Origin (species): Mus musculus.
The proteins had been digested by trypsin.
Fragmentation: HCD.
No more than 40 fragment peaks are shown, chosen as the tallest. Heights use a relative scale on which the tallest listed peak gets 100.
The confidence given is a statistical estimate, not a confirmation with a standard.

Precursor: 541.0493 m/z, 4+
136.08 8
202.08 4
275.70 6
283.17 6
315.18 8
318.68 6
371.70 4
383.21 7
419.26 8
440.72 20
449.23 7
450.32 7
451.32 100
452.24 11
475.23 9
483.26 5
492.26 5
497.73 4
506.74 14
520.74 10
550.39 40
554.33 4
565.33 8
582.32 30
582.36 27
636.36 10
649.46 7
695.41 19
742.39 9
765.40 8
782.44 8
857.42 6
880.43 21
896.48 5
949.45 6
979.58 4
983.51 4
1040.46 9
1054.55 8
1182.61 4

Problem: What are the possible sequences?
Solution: [TMTpro]-NYISNSAQSN[Deamidated]GAVVK[TMTpro] [95%]

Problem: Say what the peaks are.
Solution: 136.08 imm. Y, 202.08 int(SN), 275.70 y2(2+), 419.26 b1, 451.32 y1, 550.39 y2, 554.33 y8(2+), 582.32 b2, 649.46 y3, 695.41 b3, 765.40 b4-NH3, 782.44 b4, 896.48 b5, 979.58 y7, 983.51 b6, 1054.55 b7, 1182.61 b8